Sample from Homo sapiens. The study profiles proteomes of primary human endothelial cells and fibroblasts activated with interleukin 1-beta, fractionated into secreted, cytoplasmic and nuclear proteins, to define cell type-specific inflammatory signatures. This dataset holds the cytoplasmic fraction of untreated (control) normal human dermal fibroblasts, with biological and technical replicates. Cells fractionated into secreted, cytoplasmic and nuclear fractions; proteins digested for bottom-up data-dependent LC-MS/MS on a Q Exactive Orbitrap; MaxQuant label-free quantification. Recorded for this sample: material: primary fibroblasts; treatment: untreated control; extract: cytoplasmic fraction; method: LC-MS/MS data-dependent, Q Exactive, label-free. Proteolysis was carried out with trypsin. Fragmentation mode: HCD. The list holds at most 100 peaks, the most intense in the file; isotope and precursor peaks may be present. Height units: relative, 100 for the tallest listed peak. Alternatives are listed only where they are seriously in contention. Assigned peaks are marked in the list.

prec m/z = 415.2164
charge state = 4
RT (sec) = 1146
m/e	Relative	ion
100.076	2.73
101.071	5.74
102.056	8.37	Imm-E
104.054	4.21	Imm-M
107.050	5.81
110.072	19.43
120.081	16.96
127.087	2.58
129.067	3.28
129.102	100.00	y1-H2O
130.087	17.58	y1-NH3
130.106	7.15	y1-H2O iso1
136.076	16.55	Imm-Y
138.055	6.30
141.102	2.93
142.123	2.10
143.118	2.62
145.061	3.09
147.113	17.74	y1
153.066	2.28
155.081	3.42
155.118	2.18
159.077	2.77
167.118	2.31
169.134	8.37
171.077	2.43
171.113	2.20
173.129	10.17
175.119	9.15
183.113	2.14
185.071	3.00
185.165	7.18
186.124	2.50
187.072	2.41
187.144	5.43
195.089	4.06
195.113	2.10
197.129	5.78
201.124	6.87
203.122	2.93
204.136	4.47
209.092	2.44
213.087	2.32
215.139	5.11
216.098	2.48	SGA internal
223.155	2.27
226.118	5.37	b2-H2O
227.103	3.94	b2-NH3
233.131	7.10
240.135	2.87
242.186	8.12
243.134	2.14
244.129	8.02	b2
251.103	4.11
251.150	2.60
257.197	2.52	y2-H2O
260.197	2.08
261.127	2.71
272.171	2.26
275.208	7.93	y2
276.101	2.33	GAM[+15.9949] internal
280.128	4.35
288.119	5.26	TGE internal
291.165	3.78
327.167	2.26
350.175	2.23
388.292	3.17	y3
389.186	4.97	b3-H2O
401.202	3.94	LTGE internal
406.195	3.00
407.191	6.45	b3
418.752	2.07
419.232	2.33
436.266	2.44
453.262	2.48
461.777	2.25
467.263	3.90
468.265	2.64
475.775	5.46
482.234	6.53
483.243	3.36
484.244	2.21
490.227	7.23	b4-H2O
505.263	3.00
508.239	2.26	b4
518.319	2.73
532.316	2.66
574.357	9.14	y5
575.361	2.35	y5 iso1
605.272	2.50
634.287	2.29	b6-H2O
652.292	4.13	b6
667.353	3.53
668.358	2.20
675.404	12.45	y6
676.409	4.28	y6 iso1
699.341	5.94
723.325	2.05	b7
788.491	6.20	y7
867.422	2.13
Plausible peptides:
- KDYTSGAM[+15.9949]LTGELKK [99%]
Mods: oxidation on M8 | Calculated monoisotopic mass: 1656.8393 Da | Mass error: -1.7 ppm | Intensity explained: 49% | Cleavages seen: 11 of 14 | Source protein: Tryptophan--tRNA ligase, cytoplasmic (WARS1, P23381) | Taxon: Homo sapiens